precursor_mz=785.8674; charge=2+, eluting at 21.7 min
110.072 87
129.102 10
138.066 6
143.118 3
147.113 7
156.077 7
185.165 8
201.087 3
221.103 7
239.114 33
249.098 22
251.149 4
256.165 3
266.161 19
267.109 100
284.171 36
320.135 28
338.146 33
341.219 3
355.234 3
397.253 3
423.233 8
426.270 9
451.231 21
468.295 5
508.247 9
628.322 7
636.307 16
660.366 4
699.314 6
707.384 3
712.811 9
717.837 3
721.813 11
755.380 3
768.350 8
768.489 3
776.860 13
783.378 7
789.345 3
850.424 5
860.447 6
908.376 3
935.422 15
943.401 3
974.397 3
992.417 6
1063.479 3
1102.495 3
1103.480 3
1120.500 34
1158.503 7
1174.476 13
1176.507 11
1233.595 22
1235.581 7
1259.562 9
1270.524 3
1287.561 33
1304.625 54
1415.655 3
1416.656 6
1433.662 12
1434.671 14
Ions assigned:
- imm H, 110.072
- y1-H2O, 129.102
- y1, 147.113
- int EA, 201.087
- a2, 239.114
- b2-H2O, 249.098
- int LH, 251.149
- y2-H2O, 266.161
- b2, 267.109
- y2, 284.171
- b3-H2O, 320.135
- b3, 338.146
- y3, 397.253
- a4, 423.233
- b4, 451.231
- y4, 468.295
- b5, 508.247
- y5, 628.322
- b6, 636.307
- b12(2+), 712.811
- a7, 755.380
- prec-H2O(2+), 776.860
- b7, 783.378
- y7, 935.422
- b8, 943.401
- y8, 1063.479
- y9-NH3, 1103.480
- y9, 1120.500
- b10, 1174.476
- y10, 1233.595
- a11, 1259.562
- b11-NH3, 1270.524
- b11, 1287.561
- y11, 1304.625
- y12-H2O, 1415.655
- y12-H2O iso1, 1416.656
- y12, 1433.662
- y12 iso1, 1434.671
Top candidate: HEALGQFC(+57.02)C(+57.02)ALHK - 99%
Modifications: carbamidomethylation on C8 and carbamidomethylation on C9
Calculated monoisotopic mass: 1569.7181 Da
Precursor mass error: +1.4 ppm
Explained intensity: 84%
Cleavages seen: 12 of 12
Source protein: Importin-4 (IPO4, Q8TEX9)
Position in protein: 718-730
Species: Homo sapiens

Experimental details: Sample source (organism): Homo sapiens. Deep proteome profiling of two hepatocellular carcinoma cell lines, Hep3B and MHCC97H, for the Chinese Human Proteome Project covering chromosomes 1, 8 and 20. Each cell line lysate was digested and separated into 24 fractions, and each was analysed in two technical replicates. Dissociation method: HCD.